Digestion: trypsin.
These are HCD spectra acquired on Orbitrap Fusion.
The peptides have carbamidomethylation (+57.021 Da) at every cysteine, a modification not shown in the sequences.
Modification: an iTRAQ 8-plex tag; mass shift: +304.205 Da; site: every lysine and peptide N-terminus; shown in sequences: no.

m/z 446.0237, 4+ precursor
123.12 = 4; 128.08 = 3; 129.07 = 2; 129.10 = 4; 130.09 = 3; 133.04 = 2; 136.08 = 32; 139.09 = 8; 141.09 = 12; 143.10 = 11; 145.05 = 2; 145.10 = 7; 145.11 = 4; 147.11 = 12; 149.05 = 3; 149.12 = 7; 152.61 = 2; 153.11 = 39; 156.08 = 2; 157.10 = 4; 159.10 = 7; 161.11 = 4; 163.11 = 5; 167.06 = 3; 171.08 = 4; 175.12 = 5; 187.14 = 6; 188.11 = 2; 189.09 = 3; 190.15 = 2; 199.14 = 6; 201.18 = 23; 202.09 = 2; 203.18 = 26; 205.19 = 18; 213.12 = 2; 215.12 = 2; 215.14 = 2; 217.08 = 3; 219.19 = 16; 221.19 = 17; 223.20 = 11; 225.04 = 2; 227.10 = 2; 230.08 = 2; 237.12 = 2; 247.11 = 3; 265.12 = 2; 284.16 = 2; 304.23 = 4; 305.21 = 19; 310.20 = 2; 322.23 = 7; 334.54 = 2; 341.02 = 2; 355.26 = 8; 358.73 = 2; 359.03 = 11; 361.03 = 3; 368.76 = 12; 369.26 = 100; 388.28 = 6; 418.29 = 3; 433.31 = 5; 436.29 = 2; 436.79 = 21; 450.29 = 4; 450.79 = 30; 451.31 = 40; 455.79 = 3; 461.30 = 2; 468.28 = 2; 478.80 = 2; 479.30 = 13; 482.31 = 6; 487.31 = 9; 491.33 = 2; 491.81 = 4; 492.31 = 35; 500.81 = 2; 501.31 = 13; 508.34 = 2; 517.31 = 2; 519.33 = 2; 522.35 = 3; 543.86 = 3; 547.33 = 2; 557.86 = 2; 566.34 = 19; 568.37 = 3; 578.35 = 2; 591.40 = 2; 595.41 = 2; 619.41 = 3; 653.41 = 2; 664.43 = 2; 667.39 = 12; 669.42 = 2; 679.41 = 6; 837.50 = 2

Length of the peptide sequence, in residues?
It has 7 residues.

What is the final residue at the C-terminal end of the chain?
Residue: lysine (K).

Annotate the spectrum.
b1++ at 369.26; y1 at 451.31; b3-H2O++ at 492.31; immonium Y at 136.08; b2++ at 450.79; y2 at 566.34; intact tag at 305.21; b3++ at 501.31; y3 at 667.39; y1-H2O at 433.31; b4++ at 557.86

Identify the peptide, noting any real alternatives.
#1 KYTLTDK, probability 98%

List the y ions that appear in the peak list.
y1, y2 and y3.

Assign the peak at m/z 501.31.
m/z 501.31 is b3++: the first 3 residues (KYT), charge 2+.

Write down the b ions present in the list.
b1, b2, b3 and b4.

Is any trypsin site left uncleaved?
1; cleavage was missed after K1.